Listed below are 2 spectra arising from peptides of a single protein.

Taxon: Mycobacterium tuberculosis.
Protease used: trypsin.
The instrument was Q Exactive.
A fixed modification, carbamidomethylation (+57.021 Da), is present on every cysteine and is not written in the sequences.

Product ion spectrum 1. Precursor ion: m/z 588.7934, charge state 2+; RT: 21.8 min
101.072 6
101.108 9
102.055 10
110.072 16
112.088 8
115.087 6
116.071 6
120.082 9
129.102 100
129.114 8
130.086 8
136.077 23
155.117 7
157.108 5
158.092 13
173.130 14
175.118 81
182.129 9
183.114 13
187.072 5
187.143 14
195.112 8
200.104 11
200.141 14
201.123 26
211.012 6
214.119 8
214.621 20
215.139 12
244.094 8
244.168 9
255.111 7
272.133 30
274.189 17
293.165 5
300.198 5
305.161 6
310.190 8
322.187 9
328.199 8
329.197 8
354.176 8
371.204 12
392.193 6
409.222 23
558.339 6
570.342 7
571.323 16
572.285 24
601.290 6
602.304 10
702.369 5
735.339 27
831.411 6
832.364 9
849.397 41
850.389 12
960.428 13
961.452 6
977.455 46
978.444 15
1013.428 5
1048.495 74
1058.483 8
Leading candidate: KAQNYYSFR [very high]
Explained peaks:
imm Q 101.072
a1 101.108
imm R-NH3 112.088
imm F 120.082
imm R 129.114
imm Y 136.077
y1-H2O 157.108
y1-NH3 158.092
y1 175.118
b2-H2O 182.129
b2-NH3 183.114
internal-AQ 200.104
b2 200.141
a3 300.198
y2-NH3 305.161
b3-H2O 310.190
y2 322.187
b3 328.199
y3-NH3 392.193
y3 409.222
y4 572.285
y5 735.339
y6-NH3 832.364
y6 849.397
y7-NH3 960.428
y7 977.455
y8 1048.495

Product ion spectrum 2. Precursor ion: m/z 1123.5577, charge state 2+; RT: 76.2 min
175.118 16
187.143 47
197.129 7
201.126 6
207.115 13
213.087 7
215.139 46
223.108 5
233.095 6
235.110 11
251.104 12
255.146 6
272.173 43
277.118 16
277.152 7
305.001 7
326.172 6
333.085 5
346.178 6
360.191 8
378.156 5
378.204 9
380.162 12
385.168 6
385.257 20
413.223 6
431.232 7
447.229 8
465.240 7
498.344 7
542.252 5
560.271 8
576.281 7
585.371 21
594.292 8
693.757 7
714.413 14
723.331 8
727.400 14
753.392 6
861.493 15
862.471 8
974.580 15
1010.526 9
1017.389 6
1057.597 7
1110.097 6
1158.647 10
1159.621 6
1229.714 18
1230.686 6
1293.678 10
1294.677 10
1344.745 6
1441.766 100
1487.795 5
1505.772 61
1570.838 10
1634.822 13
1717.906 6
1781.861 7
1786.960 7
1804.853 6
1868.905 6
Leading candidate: TLYSFEPDATM[Oxidation]LFESLLPR [very high]
Explained peaks:
y1 175.118
a2 187.143
b2-H2O 197.129
internal-SL 201.126
internal-SF-CO 207.115
internal-PD 213.087
b2 215.139
internal-YS-CO 223.108
internal-YS-H2O 233.095
internal-SF 235.110
internal-YS 251.104
y2-NH3 255.146
y2 272.173
internal-FE 277.118
b3-H2O 360.191
b3 378.204
y3 385.257
b4-H2O 447.229
b4 465.240
y4 498.344
y5 585.371
b5-H2O 594.292
y6 714.413
b6-H2O 723.331
y13++ 753.392
y7 861.493
y8 974.580
y11 1293.678
y11 iso1 1294.677
y13-CH4SO 1441.766
y13 1505.772
y14 1634.822
y15 1781.861
y16 1868.905

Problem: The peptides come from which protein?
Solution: ATP synthase gamma chain (atpG, P9WPU9).

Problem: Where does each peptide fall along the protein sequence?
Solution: KAQNYYSFR (122-130), TLYSFEPDATMLFESLLPR (218-236).

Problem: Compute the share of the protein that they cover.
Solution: Covered residues: 28/305 (9%).